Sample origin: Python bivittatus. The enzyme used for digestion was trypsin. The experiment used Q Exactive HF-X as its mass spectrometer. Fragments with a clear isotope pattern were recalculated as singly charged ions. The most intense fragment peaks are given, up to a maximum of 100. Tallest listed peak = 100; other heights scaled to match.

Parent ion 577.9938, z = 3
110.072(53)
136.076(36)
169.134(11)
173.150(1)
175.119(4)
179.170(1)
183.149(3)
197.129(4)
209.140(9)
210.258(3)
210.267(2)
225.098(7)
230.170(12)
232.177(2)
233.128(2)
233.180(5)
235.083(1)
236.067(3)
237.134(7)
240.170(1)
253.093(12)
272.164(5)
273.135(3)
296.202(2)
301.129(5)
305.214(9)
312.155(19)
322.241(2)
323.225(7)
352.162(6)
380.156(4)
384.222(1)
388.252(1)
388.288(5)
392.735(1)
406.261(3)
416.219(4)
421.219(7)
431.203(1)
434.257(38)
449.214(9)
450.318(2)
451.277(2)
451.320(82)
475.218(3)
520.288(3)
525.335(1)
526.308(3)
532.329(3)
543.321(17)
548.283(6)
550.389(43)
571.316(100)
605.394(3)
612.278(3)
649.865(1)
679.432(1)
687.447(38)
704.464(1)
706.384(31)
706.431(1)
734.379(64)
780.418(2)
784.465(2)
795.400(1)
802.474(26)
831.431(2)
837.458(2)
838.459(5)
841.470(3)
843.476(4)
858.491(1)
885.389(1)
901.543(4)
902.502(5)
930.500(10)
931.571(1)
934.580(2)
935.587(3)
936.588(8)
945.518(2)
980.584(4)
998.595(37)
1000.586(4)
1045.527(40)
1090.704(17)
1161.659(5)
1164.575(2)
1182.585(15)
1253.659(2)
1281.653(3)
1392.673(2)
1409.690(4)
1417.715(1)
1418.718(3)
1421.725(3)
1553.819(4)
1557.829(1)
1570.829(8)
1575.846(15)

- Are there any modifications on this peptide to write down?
  Yes. To be listed: a TMTpro tag on the N-terminus and a TMTpro tag on K9.

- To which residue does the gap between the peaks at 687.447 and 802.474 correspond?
  Taking the difference yields 115.027, in agreement with aspartate (D), residue mass 115.027.

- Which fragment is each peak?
  - y1, 451.320
- y2, 550.389
- y3, 687.447
- y4, 802.474
- y5, 901.543
- y5^2, 451.277
- y6, 998.595
- y7, 1161.659
- y8^2, 649.865
- b1, 434.257
- b2, 571.316
- b3, 734.379
- b4, 831.431
- b4^2, 416.219
- b5, 930.500
- b6, 1045.527
- b7, 1182.585
- b8, 1281.653
- y4-H2O, 784.465
- y4-H2O^2, 392.735
- y6-H2O, 980.584
- b7-H2O, 1164.575
- a1, 406.261
- a2, 543.321
- a3, 706.384
- a5, 902.502
- a8, 1253.659
- internal PV-CO, 169.134
- internal PV, 197.129
- internal HV-CO, 209.140
- internal DH-CO, 225.098
- internal HV, 237.134
- internal DH, 253.093
- internal HY-CO, 273.135
- internal HY, 301.129
- internal PVD, 312.155
- internal VDH, 352.162
- internal PVDH, 449.214
- internal YPVD, 475.218
- internal PVDHV, 548.283
- imm. H, 110.072
- imm. Y, 136.076
- whole tag, 305.214

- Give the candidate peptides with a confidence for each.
    (tmtpro)-EHYPVDHVK(tmtpro) [99%]